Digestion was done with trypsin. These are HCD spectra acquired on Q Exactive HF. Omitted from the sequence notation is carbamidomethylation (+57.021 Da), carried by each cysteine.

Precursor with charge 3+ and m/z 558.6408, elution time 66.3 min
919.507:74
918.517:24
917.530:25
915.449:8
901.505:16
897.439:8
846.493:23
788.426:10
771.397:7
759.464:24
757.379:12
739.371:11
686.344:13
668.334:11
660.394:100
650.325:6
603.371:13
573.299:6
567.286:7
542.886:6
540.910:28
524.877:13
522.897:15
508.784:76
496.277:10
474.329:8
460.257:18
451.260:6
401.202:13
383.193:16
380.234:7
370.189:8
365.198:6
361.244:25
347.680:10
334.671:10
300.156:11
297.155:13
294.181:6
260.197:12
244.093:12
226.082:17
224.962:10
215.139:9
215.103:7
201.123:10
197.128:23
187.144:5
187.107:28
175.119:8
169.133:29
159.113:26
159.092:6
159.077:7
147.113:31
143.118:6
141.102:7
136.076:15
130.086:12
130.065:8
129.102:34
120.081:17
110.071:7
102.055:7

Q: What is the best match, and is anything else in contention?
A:
  ENVKNTAASVGEITLK, 0.99

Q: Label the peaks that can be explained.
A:
147.113  y1
260.197  y2
361.244  y3
474.329  y4
603.371  y5
660.394  y6
759.464  y7
380.234  y7(2+)
846.493  y8
917.530  y9
244.093  b2
686.344  b6
757.379  b7
915.449  b9
129.102  y1-H2O
130.086  y1-NH3
226.082  b2-H2O
567.286  b5-H2O
668.334  b6-H2O
334.671  b6-H2O(2+)
739.371  b7-H2O
370.189  b7-H2O(2+)
897.439  b9-H2O
102.055  a1
300.156  GEI internal
401.202  GEIT internal

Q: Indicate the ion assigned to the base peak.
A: Ion: y6. m/z: 660.394. Corresponds to the last 6 residues (GEITLK), charge 1+.